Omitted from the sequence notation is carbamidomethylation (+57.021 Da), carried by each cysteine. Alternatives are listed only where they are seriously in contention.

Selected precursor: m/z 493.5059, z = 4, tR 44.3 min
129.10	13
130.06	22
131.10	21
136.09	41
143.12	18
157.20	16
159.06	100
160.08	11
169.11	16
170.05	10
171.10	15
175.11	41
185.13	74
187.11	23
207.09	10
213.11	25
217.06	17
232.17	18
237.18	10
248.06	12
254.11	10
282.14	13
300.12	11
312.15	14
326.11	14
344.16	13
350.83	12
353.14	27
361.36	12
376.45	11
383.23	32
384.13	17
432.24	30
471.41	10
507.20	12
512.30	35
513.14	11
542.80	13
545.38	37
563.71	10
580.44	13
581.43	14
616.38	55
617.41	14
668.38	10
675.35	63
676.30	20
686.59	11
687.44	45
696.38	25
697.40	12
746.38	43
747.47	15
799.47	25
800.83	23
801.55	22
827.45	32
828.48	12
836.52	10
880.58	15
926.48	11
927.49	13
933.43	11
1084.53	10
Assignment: LVSAGVRPAGMWAYEAHR
Reliability: 99%
Modified residues: none
Mass error: +0.0 ppm
Share of listed intensity explained: 43%
Cleavages seen: 9 of 17
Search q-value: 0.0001
Source protein: Glycine cleavage T protein (Aminomethyl transferase) (MSMEI_5642, I7G8V2)
Organism: Mycolicibacterium smegmatis
Precursor neutral mass: 1969.994 Da
Interpreted peaks:
129.10	13 ?
130.06	22 ?
131.10	21 ?
136.09	41 imm. Y
143.12	18 ?
157.20	16 ?
159.06	100 imm. W
160.08	11 ?
169.11	16 ?
170.05	10 ?
171.10	15 ?
175.11	41 y1
185.13	74 a2
187.11	23 ?
207.09	10 ?
213.11	25 b2
217.06	17 ?
232.17	18 ?
237.18	10 ?
248.06	12 ?
254.11	10 ?
282.14	13 ?
300.12	11 b3
312.15	14 y2
326.11	14 ?
344.16	13 ?
350.83	12 ?
353.14	27 ?
361.36	12 ?
376.45	11 ?
383.23	32 y3
384.13	17 ?
432.24	30 ?
471.41	10 ?
507.20	12 ?
512.30	35 y4
513.14	11 y4 isotope
542.80	13 ?
545.38	37 ?
563.71	10 ?
580.44	13 ?
581.43	14 ?
616.38	55 ?
617.41	14 ?
668.38	10 ?
675.35	63 y5
676.30	20 y5 isotope
686.59	11 ?
687.44	45 ?
696.38	25 ?
697.40	12 ?
746.38	43 y6
747.47	15 y6 isotope
799.47	25 ?
800.83	23 y14²⁺
801.55	22 ?
827.45	32 y15-H2O²⁺
828.48	12 ?
836.52	10 y15²⁺
880.58	15 ?
926.48	11 ?
927.49	13 ?
933.43	11 ?
1084.53	10 ?

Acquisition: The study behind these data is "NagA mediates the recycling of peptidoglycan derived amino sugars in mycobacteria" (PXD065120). This one is from Mycolicibacterium smegmatis. Recorded for this sample: material: whole cells; medium: Middlebrook 7H9; time: mid-exponential phase (OD600 0.8); genotype: wild type. Proteolysis: trypsin. Data were collected on Orbitrap Fusion. Fragments were measured at unit resolution, so match them within 0.5 m/z.